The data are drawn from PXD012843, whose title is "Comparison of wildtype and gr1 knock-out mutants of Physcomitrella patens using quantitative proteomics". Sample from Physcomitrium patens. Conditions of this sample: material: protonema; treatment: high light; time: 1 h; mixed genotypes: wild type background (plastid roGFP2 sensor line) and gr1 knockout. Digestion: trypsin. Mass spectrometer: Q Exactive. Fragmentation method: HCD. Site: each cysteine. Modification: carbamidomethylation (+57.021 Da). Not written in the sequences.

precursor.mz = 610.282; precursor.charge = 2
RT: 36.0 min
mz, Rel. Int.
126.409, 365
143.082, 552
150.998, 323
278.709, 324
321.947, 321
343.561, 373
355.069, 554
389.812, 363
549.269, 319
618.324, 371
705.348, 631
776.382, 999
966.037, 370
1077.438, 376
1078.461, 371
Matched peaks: 618.324 [y6] | 705.348 [y7] | 776.382 [y8] | 143.082 [b2]
Candidates:
1. AADGEASGDVATR: fairly high, 90%
Intensity explained: 39%
Bond coverage: 4 of 12
Protein match: Major facilitator superfamily (MFS) profile domain-containing protein (LOC112277325, A9SWL4)
Position in protein: 82-94
Peptide ends: one end was not made by the enzyme
Stretches of unproven order: D3-E5, G8-R13